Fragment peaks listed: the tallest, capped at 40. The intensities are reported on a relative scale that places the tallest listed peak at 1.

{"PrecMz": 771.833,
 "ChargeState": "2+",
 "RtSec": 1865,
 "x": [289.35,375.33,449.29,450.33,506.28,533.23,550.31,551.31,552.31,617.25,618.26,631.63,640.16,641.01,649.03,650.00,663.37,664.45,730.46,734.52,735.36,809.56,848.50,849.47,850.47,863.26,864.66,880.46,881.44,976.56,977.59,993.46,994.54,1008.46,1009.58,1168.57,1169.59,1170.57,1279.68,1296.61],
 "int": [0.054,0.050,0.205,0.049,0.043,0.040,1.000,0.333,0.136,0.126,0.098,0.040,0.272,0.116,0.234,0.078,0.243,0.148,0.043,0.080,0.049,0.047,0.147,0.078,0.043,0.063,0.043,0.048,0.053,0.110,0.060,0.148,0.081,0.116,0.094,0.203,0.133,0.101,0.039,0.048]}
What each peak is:
mz,ion
550.31,y4
551.31,y4 13C
663.37,y5
649.03,y10 2+
449.29,y3
1168.57,y9
993.46,b8
848.50,y7
1169.59,y9 13C
1008.46,y8
976.56,b8-NH3
1009.58,y8 13C
994.54,b8 13C
734.52,y6
849.47,y7 13C
863.26,b7-NH3
977.59,b8-NH3 13C
289.35,y2
375.33,b3
450.33,y3 13C
735.36,y6 13C
880.46,b7
1296.61,y10
809.56,b6
533.23,y4-NH3
1279.68,y10-NH3
Putative peptide: FVQC[+57.0215]C[+57.0215]NAITC[+57.0215]NR 99%
Modified residues: carbamidomethylation on C4, carbamidomethylation on C5 and carbamidomethylation on C10
Elemental formula: C61H99N21O20S3
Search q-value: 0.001
Observed mass: 1541.651 Da
Cleavage: one end was not made by the enzyme

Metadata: Sample source (organism): Sus scrofa domesticus. Sample details: strain: Pietrain; material: epididymal spermatozoa; health: mature fertile; fraction: gel band 14; extract: SDS extraction, SDS-PAGE in-gel tryptic digest. Enzyme: trypsin. MS/MS on LTQ Orbitrap Velos, fragmentation by CID. MS2 resolution: low (0.5 m/z tolerance).